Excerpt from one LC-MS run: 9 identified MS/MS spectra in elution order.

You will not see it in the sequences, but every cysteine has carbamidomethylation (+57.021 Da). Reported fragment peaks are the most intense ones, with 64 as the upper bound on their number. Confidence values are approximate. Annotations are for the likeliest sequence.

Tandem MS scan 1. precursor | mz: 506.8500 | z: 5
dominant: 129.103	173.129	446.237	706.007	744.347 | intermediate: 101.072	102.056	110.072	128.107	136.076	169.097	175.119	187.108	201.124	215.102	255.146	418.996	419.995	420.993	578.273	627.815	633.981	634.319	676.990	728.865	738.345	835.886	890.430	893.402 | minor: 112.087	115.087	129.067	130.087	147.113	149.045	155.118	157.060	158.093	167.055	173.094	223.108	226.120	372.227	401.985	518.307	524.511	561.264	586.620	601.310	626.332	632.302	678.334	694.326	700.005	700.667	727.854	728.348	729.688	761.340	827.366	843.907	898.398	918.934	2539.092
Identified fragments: 175.119 = y1 +R, 446.237 = y4 +SSP, 561.264 = y5 +D, 632.302 = y6 +A, 761.340 = y7 +E, 898.398 = y8 +H, 627.815 = y11^2+ +VTR, 678.334 = y12^2+ +T, 728.865 = y13^2+ +T, 843.907 = y15^2+ +TE, 633.981 = y17^3+ +GR, 676.990 = y18^3+ +E, 706.007 = y19^3+ +S, 744.347 = y20^3+ +D, 201.124 = b2 +TV, 158.093 = y1-17, 255.146 = y2-17, 173.129 = a2, 187.108 = int(VD-28), 215.102 = int(VD), 102.056 = Imm-E, 110.072 = Imm-H, 112.087 = Imm-R-17, 634.319 = y17^3+ isotope
What it could be:
1. TVVDSEGRTETTVTRHEADSSPR, probability 99%
Mass error: +3.2 ppm | Share of listed intensity explained: 59%

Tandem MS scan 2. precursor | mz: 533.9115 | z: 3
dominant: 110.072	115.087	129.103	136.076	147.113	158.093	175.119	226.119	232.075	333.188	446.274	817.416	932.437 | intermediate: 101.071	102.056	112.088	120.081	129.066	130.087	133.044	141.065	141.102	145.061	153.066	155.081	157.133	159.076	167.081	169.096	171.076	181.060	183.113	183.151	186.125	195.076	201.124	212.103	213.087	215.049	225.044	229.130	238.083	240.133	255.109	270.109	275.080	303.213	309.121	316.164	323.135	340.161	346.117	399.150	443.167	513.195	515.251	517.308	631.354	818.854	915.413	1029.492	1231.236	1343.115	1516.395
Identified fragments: 175.119 = y1 +R, 333.188 = y3 +SA, 446.274 = y4 +I, 517.308 = y5 +A, 631.354 = y6 +N, 817.416 = y8 +GE, 932.437 = y9 +N[Deamidated], 1029.492 = y10 +P, 515.251 = y10^2+, 232.075 = b2 +AC, 346.117 = b3 +N, 443.167 = b4 +P, 158.093 = y1-17, 229.130 = y2-17, 316.164 = y3-17, 915.413 = y9-17, 270.109 = int(PN[Deamidated]G), 340.161 = int(NPQ), 399.150 = int(PN[Deamidated]GE), 513.195 = int(PN[Deamidated]GEN), 101.071 = Imm-Q, 102.056 = Imm-E, 112.088 = Imm-R-17, 133.044 = Imm-C(cam)
What it could be:
1. ACNPQPN[Deamidated]GENAISAR, probability 99%
Mass error: +1.2 ppm | Share of listed intensity explained: 48%

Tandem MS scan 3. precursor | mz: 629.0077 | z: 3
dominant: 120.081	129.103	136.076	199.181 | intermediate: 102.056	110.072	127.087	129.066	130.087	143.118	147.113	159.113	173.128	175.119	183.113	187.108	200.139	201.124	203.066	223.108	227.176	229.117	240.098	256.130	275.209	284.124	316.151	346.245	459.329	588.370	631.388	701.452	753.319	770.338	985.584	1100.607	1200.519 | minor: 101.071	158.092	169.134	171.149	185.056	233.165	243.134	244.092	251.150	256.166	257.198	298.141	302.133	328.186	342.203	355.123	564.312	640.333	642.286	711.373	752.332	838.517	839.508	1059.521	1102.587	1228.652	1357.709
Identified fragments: 147.113 = y1 +K, 275.209 = y2 +K, 346.245 = y3 +A, 459.329 = y4 +I, 588.370 = y5 +E, 701.452 = y6 +L, 838.517 = y7 +H, 985.584 = y8 +F, 1100.607 = y9 +D, 1357.709 = y11 +EQ, 227.176 = b2 +LL, 342.203 = b3 +D, 129.103 = y1-18, 130.087 = y1-17, 257.198 = y2-18, 199.181 = a2, 159.113 = int(SV-28), 185.056 = int(DS-18), 187.108 = int(SV), 200.139 = int(AK), 201.124 = int(LD-28), 203.066 = int(DS), 229.117 = int(LD), 243.134 = int(LE), 244.092 = int(QD), 251.150 = int(HL), 284.124 = int(DSV-18), 298.141 = int(LDS-18), 302.133 = int(DSV), 316.151 = int(LDS), 101.071 = Imm-Q, 102.056 = Imm-E, 110.072 = Imm-H, 120.081 = Imm-F
What it could be:
1. LLDSVEQDFHLEIAKK, probability 99%
Mass error: +1.1 ppm | Share of listed intensity explained: 70%

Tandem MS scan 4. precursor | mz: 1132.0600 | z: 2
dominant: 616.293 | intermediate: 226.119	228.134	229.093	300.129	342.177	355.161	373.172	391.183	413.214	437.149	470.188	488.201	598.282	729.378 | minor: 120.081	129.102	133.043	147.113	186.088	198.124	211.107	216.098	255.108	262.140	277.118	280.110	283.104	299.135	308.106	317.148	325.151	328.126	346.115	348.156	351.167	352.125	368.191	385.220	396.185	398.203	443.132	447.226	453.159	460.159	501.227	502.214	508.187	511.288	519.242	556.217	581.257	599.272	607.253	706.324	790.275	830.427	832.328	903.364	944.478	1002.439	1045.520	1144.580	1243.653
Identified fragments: 147.113 = y1 +K, 262.140 = y2 +D, 391.183 = y3 +E, 519.242 = y4 +Q, 616.293 = y5 +P, 729.378 = y6 +I, 830.427 = y7 +T, 1045.520 = y9 +TN, 1144.580 = y10 +V, 1243.653 = y11 +V, 228.134 = b2 +IN, 342.177 = b3 +N, 413.214 = b4 +A, 129.102 = y1-18, 373.172 = y3-18, 501.227 = y4-18, 502.214 = y4-17, 598.282 = y5-18, 599.272 = y5-17, 211.107 = b2-17, 325.151 = b3-17, 396.185 = b4-17, 556.217 = b5-17, 832.328 = b7-17, 903.364 = b8-17, 1002.439 = b9-17, 385.220 = a4, 186.088 = int(NA), 198.124 = int(PQ-28), 216.098 = int(TN), 226.119 = int(PQ), 229.093 = int(NN), 277.118 = int(FE), 280.110 = int(CF-28), 299.135 = int(TNT-18), 300.129 = int(NNA), 308.106 = int(CF), 317.148 = int(TNT), 346.115 = int(NAC), 348.156 = int(FEA), 355.161 = int(PQE), 437.149 = int(CFE), 447.226 = int(FEAV), 460.159 = int(NNAC), 470.188 = int(PQED), 508.187 = int(ACFE), 120.081 = Imm-F, 133.043 = Imm-C(cam)
What it could be:
1. INNACFEAVVVTNTIPQEDK via the M+1 peak, probability 90%
Share of listed intensity explained: 88%

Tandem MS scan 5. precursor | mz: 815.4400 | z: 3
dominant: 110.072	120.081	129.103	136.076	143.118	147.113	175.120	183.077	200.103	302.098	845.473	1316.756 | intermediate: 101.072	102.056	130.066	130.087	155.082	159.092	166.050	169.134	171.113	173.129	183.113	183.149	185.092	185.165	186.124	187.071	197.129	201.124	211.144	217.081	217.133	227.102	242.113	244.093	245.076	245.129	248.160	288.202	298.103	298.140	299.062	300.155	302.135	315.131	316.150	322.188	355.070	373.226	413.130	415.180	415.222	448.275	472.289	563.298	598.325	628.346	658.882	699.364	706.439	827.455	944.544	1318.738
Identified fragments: 147.113 = y1 +K, 248.160 = y2 +T, 448.275 = y4 +TV, 563.298 = y5 +D, 845.473 = y8 +PGK, 944.544 = y9 +V, 1316.756 = y12 +PFK, 658.882 = y12^2+, 200.103 = b2 +AQ, 315.131 = b3 +D, 129.103 = y1-18, 130.087 = y1-17, 827.455 = y8-18, 183.077 = b2-17, 298.103 = b3-17, 298.140 = int(LSD-18), 300.155 = int(EGL), 302.098 = int(DEG), 302.135 = int(SDV), 316.150 = int(LSD), 373.226 = int(PFK), 415.180 = int(DEGL), 472.289 = int(VPFK), 101.072 = Imm-Q, 102.056 = Imm-E, 120.081 = Imm-F
What it could be:
1. AQDEGLLSDVVPFKVPGKDTVTK via the M+1 peak, probability 90%
Share of listed intensity explained: 54%

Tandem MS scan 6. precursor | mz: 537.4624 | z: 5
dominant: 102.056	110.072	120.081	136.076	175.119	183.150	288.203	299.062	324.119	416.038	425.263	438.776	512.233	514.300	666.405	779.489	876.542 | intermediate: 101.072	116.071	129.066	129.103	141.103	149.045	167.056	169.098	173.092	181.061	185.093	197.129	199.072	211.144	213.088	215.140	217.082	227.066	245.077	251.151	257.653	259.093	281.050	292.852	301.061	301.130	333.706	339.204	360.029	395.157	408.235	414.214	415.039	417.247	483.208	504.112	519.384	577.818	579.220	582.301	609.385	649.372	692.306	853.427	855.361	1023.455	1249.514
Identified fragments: 175.119 = y1 +R, 288.203 = y2 +L, 425.263 = y3 +H, 609.385 = y5 +AI, 666.405 = y6 +G, 333.706 = y6^2+, 779.489 = y7 +L, 876.542 = y8 +P, 438.776 = y8^2+, 292.852 = y8^3+, 245.077 = b2 +ED, 408.235 = y3-17, 649.372 = y6-17, 227.066 = b2-18, 324.119 = b3-18, 395.157 = b4-18, 1249.514 = b10-18, 102.056 = a1, 217.082 = a2, 101.072 = int(AG-28), 129.066 = int(AG), 141.103 = int(PA-28), 169.098 = int(PA), 183.150 = int(PL-28), 185.093 = int(DP-28), 211.144 = int(PL), 213.088 = int(DP), 251.151 = int(LH), 301.130 = int(HY), 339.204 = int(PLGA), 414.214 = int(YLH), 579.220 = int(HYYD), 582.301 = int(PAYLH), 110.072 = Imm-H, 136.076 = Imm-Y
What it could be:
1. EDPAYLHYYDPAGAEDPLGAIHLR, probability 90%
Mass error: +1.6 ppm | Share of listed intensity explained: 59%

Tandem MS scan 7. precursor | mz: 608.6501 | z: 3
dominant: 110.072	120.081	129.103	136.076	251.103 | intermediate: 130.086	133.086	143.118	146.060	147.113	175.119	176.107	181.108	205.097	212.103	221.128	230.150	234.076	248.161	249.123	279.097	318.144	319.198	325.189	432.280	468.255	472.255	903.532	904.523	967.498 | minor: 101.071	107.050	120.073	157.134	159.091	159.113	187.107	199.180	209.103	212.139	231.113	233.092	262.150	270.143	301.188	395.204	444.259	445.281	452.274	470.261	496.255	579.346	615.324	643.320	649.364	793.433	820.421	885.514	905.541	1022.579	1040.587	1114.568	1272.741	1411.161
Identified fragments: 147.113 = y1 +K, 248.161 = y2 +T, 319.198 = y3 +A, 432.280 = y4 +I, 579.346 = y5 +F, 903.532 = y8 +PNL, 452.274 = y8^2+, 1040.587 = y9 +H, 649.364 = y12^2+ +SVA, 279.097 = b2 +N[Deamidated]Y, 129.103 = y1-18, 130.086 = y1-17, 230.150 = y2-18, 301.188 = y3-18, 885.514 = y8-18, 1022.579 = y9-18, 251.103 = a2, 159.113 = int(SV-28), 181.108 = int(AH-28), 187.107 = int(SV), 209.103 = int(AH), 212.103 = int(PN), 221.128 = int(FT-28), 231.113 = int(FT-18), 249.123 = int(FT), 325.189 = int(PNL), 395.204 = int(SVAH), 445.281 = int(LFIA), 472.255 = int(PNLF), 110.072 = Imm-H, 120.081 = Imm-F, 136.076 = Imm-Y
What it could be:
1. N[Deamidated]YFTSVAHPNLFIATK, probability 99%
Mass error: +1.7 ppm | Share of listed intensity explained: 78%

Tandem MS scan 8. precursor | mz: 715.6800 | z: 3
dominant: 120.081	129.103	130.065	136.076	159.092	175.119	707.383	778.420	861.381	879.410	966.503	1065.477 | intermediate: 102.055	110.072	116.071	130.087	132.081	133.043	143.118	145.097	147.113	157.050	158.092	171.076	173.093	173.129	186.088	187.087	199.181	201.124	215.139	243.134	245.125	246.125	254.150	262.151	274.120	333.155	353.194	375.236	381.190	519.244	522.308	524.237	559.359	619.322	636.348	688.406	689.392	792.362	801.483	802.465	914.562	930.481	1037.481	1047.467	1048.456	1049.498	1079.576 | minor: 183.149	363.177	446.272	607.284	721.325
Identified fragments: 175.119 = y1 +R, 262.151 = y2 +S, 375.236 = y3 +L, 522.308 = y4 +F, 636.348 = y5 +N, 707.383 = y6 +A, 778.420 = y7 +A, 966.503 = y9 +ST, 1079.576 = y10 +L, 381.190 = b4, 607.284 = b6 +PE, 721.325 = b8 +GG, 792.362 = b9 +A, 1065.477 = b11 +SW, 158.092 = y1-17, 245.125 = y2-17, 619.322 = y5-17, 363.177 = b4-18, 861.381 = b10-18, 1047.467 = b11-18, 524.237 = b11-18^2+, 129.103 = a2, 353.194 = a4, 1037.481 = a11, 145.097 = int(TA-28), 173.093 = int(TA), 173.129 = int(LS-28), 186.088 = int(AN), 201.124 = int(LS), 246.125 = int(SW-28), 274.120 = int(SW), 333.155 = int(ANF), 102.055 = Imm-E, 110.072 = Imm-H, 120.081 = Imm-F, 159.092 = Imm-W
What it could be:
1. VGSHPEGGASWLSTAANFLSR via the M+1 peak, probability 90%
Share of listed intensity explained: 69%

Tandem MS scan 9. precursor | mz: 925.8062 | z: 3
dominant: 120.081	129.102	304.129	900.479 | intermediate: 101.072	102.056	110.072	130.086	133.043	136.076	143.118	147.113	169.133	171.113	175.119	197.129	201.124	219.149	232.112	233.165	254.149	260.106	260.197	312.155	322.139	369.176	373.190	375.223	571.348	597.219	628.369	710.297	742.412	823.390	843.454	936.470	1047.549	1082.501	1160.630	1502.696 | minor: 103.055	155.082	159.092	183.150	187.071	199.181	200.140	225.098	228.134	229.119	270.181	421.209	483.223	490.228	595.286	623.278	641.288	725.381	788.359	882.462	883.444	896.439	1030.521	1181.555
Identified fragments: 147.113 = y1 +K, 260.197 = y2 +L, 375.223 = y3 +D, 571.348 = y5 +PV, 628.369 = y6 +G, 742.412 = y7 +N, 843.454 = y8 +T, 900.479 = y9 +G, 1047.549 = y10 +F, 1160.630 = y11 +I, 322.139 = b3 +SSF, 421.209 = b4 +V, 1502.696 = b14, 129.102 = y1-18, 130.086 = y1-17, 725.381 = y7-17, 882.462 = y9-18, 883.444 = y9-17, 1030.521 = y10-17, 304.129 = b3-18, 143.118 = int(GI-28), 155.082 = int(GP), 169.133 = int(PV-28), 171.113 = int(GI), 187.071 = int(GE), 197.129 = int(PV), 201.124 = int(LS), 225.098 = int(SH), 229.119 = int(DL), 232.112 = int(VC-28), 254.149 = int(GPV), 260.106 = int(VC), 312.155 = int(PVD), 369.176 = int(GPVD), 373.190 = int(CVL), 102.056 = Imm-E, 110.072 = Imm-H, 120.081 = Imm-F, 133.043 = Imm-C(cam)
What it could be:
1. SSFVCVLLSHGEEGIIFGTNGPVDLK, probability 99%
Mass error: +0.7 ppm | Share of listed intensity explained: 77%

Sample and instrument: This one is from Homo sapiens. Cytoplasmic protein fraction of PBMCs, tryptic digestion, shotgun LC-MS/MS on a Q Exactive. Proteolytic enzyme: trypsin. The method of fragmentation was HCD.